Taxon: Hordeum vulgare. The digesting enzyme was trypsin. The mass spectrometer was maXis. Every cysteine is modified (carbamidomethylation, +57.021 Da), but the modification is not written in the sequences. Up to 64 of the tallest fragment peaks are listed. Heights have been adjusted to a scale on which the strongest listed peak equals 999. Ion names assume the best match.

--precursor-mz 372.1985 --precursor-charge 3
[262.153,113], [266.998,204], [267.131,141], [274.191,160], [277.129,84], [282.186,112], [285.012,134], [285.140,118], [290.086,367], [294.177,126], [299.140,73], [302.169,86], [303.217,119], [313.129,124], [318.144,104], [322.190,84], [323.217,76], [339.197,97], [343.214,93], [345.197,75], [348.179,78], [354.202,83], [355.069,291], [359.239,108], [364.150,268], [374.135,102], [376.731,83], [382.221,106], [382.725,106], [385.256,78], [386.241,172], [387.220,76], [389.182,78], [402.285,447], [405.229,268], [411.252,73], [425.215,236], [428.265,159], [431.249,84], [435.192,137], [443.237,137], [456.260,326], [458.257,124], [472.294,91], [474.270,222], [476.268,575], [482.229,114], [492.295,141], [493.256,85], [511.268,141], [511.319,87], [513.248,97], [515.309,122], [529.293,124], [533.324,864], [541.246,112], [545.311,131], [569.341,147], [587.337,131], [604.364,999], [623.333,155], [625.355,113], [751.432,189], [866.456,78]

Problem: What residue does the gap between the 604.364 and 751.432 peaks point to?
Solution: Gap 147.068: phenylalanine (F), residue mass 147.068.

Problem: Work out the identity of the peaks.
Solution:
  303.217 y2
  402.285 y3
  533.324 y4
  604.364 y5
  751.432 y6
  866.456 y7
  364.150 b3
  385.256 y3-NH3
  587.337 y5-NH3
  294.177 y5-NH3^2
  425.215 y7-NH3^2
  387.220 internal-MVR
  435.192 internal-TDFA
  458.257 internal-AMVR

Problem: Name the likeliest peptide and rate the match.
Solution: FTDFAMVRK
Match confidence: near certain, 99%

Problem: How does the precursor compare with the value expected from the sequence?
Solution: Computed m/z 372.1953, giving +8.6 ppm error.